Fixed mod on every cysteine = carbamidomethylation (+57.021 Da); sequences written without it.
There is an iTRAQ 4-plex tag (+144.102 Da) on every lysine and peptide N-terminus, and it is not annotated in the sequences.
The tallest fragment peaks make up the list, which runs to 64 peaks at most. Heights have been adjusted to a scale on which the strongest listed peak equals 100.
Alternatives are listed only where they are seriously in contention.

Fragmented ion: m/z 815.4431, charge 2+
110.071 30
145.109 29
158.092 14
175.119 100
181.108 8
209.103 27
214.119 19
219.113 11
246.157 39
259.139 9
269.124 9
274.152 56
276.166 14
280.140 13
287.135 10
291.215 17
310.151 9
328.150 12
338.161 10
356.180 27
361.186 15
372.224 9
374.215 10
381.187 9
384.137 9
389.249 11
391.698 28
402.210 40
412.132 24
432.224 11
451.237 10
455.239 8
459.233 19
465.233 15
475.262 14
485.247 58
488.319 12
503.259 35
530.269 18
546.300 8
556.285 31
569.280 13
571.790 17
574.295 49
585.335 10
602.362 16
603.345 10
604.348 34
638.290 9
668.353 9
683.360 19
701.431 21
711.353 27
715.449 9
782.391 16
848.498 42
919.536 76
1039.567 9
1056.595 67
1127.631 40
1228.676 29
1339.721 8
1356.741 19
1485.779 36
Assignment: EQTAHAFVNVLTR
Chance of being right: 99%
Formula: C69[13C]3H116N21[15N]O21 | Theoretical neutral mass: 1628.8756 Da | Mass error: -2.4 ppm | Bond coverage: 12 of 12 | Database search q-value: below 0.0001 | Measured neutral mass: 1628.872 Da
Fragment ions:
110.071 immonium H
145.109 whole tag
158.092 y1-NH3
175.119 y1
181.108 internal AH-CO
209.103 internal AH
214.119 internal VN
219.113 internal AF
246.157 a1
259.139 y2-NH3
274.152 b1
276.166 y2
280.140 internal AHA
310.151 internal TAH
361.186 internal FVN
372.224 y3-NH3
374.215 a2
381.187 internal TAHA
389.249 y3
391.698 b6²⁺
402.210 b2
432.224 internal AFVN
455.239 internal HAFV
465.233 b7²⁺
475.262 a3
485.247 b3-H2O
488.319 y4
503.259 b3
546.300 a4
556.285 b4-H2O
571.790 b9²⁺
574.295 b4
585.335 y5-NH3
602.362 y5
683.360 a5
701.431 y6
711.353 b5
782.391 b6
848.498 y7
919.536 y8
1039.567 y9-NH3
1056.595 y9
1127.631 y10
1228.676 y11
1339.721 y12-NH3
1356.741 y12

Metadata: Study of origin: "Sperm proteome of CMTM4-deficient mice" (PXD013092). Organism of origin: Mus musculus. The protease here was trypsin. For these measurements the instrument was Q Exactive.